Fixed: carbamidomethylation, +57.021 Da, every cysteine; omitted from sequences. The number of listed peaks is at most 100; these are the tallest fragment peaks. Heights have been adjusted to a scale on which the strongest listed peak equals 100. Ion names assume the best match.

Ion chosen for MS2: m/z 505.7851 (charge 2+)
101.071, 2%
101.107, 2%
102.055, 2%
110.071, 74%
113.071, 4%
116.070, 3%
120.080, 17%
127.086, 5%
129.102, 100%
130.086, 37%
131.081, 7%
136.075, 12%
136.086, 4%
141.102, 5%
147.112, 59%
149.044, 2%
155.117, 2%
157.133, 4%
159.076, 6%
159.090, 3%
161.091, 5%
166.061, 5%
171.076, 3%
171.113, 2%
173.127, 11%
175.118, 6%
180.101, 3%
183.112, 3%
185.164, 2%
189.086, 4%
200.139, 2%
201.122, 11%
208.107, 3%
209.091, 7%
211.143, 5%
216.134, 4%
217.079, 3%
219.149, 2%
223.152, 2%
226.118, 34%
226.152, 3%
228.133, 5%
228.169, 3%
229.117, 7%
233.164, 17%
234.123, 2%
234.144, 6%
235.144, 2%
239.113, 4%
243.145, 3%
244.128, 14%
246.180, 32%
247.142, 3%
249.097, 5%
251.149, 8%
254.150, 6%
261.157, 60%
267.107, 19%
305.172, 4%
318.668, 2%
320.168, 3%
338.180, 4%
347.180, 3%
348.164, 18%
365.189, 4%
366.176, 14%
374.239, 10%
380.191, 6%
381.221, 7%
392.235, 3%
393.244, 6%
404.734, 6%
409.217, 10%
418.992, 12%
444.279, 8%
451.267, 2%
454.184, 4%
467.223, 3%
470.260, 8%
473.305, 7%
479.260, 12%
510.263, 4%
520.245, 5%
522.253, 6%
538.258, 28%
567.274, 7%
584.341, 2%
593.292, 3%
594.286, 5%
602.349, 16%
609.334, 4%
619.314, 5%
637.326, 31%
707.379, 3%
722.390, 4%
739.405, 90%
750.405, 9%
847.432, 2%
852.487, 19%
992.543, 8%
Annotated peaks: 147.112 (y1), 261.157 (y2), 374.239 (y3), 473.305 (y4), 602.349 (y5), 739.405 (y6), 852.487 (y7), 470.260 (y8++), 159.076 (b2), 409.217 (b4), 538.258 (b5), 637.326 (b6), 750.405 (b7), 129.102 (y1-H2O), 130.086 (y1-NH3), 243.145 (y2-H2O), 244.128 (y2-NH3), 584.341 (y5-H2O), 254.150 (b3-H2O), 520.245 (b5-H2O), 619.314 (b6-H2O), 847.432 (b8-NH3), 131.081 (a2), 381.221 (a4), 510.263 (a5), 609.334 (a6), 173.127 (internal SI-CO), 183.112 (internal SI-H2O), 200.139 (internal LN-CO), 201.122 (internal SI), 223.152 (internal IH-CO), 228.133 (internal LN), 229.117 (internal EV), 239.113 (internal HE-CO), 249.097 (internal HE-H2O), 251.149 (internal IH), 267.107 (internal HE), 320.168 (internal SIH-H2O), 338.180 (internal SIH), 348.164 (internal HEV-H2O), 366.176 (internal HEV), 380.191 (internal IHE), 467.223 (internal SIHE), 479.260 (internal IHEV), 101.107 (Imm-K), 102.055 (Imm-E), 110.071 (Imm-H)
Shortlist:
* ASIHEVLNK	99%
Molecular formula: C44H75N13O14; Calculated monoisotopic mass: 1009.5556 Da; Mass error: +0.0 ppm; Explained intensity: 71%; Cleavages seen: 8 of 8; Stretches of unproven order: none

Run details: Digest: trypsin. MS instrument: Q Exactive. Fragment peaks have been charge-reduced to 1+ wherever their charge could be determined.